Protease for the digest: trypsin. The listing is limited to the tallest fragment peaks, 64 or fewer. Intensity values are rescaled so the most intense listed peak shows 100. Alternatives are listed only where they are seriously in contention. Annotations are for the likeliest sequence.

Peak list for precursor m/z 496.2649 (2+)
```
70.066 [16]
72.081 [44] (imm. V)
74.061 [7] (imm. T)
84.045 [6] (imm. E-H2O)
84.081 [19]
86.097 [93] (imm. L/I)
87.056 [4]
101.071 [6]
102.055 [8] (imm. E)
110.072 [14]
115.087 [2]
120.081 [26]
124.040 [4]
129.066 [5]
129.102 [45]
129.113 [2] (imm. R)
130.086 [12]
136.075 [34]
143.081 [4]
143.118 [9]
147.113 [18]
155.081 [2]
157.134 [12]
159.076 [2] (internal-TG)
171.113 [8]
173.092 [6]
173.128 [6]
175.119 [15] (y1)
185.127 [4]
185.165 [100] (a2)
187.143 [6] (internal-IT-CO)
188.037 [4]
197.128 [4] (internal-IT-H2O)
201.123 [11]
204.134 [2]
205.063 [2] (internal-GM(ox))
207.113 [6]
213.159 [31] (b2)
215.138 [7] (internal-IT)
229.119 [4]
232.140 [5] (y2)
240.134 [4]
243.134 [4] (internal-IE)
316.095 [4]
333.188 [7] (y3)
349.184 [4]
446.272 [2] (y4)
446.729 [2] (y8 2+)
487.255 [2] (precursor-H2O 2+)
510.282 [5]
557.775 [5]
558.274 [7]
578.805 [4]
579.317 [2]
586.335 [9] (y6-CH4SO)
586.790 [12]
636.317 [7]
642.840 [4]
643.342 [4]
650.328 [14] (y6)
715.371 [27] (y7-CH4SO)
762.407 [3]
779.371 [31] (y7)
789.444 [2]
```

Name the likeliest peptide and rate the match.
VIEGM(ox)ITGR 0.99

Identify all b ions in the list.
b2.

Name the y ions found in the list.
y1, y2, y3, y4, y6, y7 and y8.